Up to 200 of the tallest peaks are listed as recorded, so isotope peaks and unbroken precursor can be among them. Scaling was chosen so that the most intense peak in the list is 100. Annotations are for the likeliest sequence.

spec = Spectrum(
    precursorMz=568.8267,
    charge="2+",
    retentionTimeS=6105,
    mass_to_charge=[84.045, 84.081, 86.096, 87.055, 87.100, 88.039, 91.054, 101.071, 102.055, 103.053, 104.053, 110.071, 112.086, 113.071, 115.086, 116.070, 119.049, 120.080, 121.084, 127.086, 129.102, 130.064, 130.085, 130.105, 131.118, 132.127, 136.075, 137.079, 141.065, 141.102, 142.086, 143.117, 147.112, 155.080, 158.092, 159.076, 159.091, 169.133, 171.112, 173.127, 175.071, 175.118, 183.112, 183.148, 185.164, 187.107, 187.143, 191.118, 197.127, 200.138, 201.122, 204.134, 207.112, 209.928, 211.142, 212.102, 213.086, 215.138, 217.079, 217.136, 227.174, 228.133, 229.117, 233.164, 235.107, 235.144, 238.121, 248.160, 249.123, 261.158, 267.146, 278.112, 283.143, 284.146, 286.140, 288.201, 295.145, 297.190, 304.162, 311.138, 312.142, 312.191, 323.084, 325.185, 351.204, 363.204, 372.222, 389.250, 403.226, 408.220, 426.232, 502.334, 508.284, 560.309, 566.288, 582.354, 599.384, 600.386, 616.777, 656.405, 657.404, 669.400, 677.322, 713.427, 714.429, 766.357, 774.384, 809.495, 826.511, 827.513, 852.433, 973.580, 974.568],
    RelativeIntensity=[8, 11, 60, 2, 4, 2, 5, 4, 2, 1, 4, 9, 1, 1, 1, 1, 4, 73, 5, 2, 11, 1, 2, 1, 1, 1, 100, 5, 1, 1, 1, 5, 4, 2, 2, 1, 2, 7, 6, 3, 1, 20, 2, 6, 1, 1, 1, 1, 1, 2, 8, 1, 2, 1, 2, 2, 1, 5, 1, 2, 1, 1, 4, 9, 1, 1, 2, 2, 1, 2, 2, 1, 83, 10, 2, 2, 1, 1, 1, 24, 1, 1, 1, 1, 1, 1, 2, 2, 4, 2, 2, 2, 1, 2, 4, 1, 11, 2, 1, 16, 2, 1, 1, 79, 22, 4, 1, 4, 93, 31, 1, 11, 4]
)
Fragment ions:
175.12 → y1 +R
288.20 → y2 +L
389.25 → y3 +T
502.33 → y4 +L
599.38 → y5 +P
656.41 → y6 +G
713.43 → y7 +G
826.51 → y8 +L
973.58 → y9 +F
311.14 → b2 +YF
158.09 → y1-NH3
372.22 → y3-NH3
582.35 → y5-NH3
283.14 → a2
560.31 → parent-NH3++
127.09 → internal GP-CO
143.12 → internal LG-CO
155.08 → internal GP
171.11 → internal LG
183.15 → internal PL-CO
187.14 → internal LT-CO
197.13 → internal LT-H2O
211.14 → internal PL
212.10 → internal GGP
215.14 → internal LT
228.13 → internal LGG
233.16 → internal FL-CO
261.16 → internal FL
312.19 → internal PLT
325.19 → internal LGGP
86.10 → imm L/I
112.09 → imm R-NH3
120.08 → imm F
136.08 → imm Y
87.10 → imm L/I isotope
121.08 → imm F isotope
137.08 → imm Y isotope
284.15 → a2 isotope
312.14 → b2 isotope
600.39 → y5 isotope
657.40 → y6 isotope
714.43 → y7 isotope
827.51 → y8 isotope
Candidates, best first: {"YFLGGPLTLR": "99%"}
Modified residues: none
Theoretical neutral mass: 1135.6390 Da
Cleavages seen: 9 of 9
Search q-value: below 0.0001
Protein match: SAM50 (MEDL_36870, A0A8S3STP7)
Residues: 336-345
Species: Mytilus edulis
Precursor neutral mass: 1135.639 Da
Stretches of unproven order: none

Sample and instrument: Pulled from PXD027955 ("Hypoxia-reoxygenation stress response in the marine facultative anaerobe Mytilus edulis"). This sample is of Mytilus edulis origin. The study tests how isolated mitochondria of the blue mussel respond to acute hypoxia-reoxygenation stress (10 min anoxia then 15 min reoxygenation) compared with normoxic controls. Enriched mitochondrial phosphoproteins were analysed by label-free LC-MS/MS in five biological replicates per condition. Recorded for this sample: material: digestive gland mitochondria; extract: phosphoprotein enrichment; treatment: hypoxia-reoxygenation (10 min anoxia, 15 min reoxygenation). The sample was digested using trypsin. Data acquired on Q Exactive.